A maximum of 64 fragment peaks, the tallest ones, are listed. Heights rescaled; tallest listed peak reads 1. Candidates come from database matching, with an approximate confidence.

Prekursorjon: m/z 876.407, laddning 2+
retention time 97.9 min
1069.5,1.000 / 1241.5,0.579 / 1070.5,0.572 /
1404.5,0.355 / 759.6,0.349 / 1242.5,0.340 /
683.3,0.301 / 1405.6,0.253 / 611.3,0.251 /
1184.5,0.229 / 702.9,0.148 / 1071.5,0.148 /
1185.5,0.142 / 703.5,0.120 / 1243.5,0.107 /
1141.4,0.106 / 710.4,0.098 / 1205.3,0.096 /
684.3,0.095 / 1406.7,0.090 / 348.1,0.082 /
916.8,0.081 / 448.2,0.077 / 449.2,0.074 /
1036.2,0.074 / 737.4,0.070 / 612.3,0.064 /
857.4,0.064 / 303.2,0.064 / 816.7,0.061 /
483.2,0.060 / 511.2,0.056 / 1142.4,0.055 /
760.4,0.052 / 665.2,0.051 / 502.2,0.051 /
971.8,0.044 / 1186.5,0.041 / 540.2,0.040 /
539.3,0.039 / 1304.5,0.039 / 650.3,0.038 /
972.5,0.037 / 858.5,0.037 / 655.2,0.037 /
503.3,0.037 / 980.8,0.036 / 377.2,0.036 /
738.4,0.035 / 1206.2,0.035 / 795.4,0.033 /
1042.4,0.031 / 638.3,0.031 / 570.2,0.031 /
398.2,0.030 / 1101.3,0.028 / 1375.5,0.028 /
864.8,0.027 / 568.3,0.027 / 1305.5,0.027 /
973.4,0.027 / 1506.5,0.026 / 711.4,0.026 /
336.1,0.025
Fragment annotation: 1069.5 is y9; 1241.5 is y11; 1070.5 is y9 M+1; 1404.5 is y12; 759.6 is y13²⁺; 1242.5 is y11 M+1; 683.3 is b6; 1405.6 is y12 M+1; 611.3 is y5; 1184.5 is y10; 702.9 is y12²⁺; 1185.5 is y10 M+1; 1141.4 is b10; 710.4 is y6; 684.3 is b6 M+1; 348.1 is b3; 448.2 is y4; 612.3 is y5 M+1; 857.4 is y7; 483.2 is a4; 511.2 is b4; 1142.4 is b10 M+1; 665.2 is b6-H2O; 540.2 is a5; 1304.5 is b11; 972.5 is y8; 858.5 is y7 M+1; 655.2 is a6; 377.2 is y3; 1042.4 is b9; 1375.5 is b12; 568.3 is b5; 1305.5 is b11 M+1; 973.4 is y8 M+1; 1506.5 is b13; 711.4 is y6 M+1
Peptide: YAIYGDPDFVYAMAR
Match probability: 99%
Formula: C82H114N18O23S
Share of listed intensity explained: 78%
Cleavages seen: 12 of 14
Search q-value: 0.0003
Measured neutral mass: 1750.799 Da

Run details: Enzyme: trypsin. Fragmentation was carried out by CID, with LTQ Orbitrap as the instrument. Fragments were measured at unit resolution, so match them within 0.5 m/z.